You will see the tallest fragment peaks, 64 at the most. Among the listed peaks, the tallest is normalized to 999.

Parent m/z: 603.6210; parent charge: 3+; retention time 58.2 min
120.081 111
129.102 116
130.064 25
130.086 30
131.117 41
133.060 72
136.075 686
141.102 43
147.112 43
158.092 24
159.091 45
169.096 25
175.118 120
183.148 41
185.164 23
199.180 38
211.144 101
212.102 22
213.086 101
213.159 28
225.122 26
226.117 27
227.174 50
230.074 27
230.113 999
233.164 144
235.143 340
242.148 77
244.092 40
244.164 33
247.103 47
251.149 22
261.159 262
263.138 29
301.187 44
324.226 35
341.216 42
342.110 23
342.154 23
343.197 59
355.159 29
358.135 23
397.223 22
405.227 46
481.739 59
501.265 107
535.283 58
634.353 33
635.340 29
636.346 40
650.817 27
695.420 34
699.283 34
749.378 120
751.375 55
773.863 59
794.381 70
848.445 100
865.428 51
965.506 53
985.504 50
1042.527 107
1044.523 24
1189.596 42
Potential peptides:
1) YVGGDQFGHVNMVMVR [secure]
Formula: C79H121N23O22S2
Calculated monoisotopic mass: 1807.8498 Da
Error: -4.8 ppm
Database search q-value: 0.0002
Order not shown by the fragments: Y1-V2, G3-Q6, M12-V13, M14-V15
Explained peaks: 175.118 y1 | 405.227 y3 | 635.340 y5 | 749.378 y6 | 848.445 y7 | 985.504 y8 | 1042.527 y9 | 1189.596 y10 | 773.863 y14^2+ | 263.138 b2 | 158.092 y1-NH3 | 650.817 y11-NH3^2+ | 235.143 a2 | 230.074 int GGD | 342.154 int FGH | 358.135 int GGDQ | 120.081 imm(F) | 136.075 imm(Y)

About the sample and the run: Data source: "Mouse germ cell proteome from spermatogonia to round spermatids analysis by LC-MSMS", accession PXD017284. Species of origin: Mus musculus. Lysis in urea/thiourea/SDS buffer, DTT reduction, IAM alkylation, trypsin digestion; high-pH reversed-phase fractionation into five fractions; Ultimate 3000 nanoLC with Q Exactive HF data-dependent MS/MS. Cleavage enzyme: trypsin. Mass spectrometer: Q Exactive HF. Fragmentation method: HCD.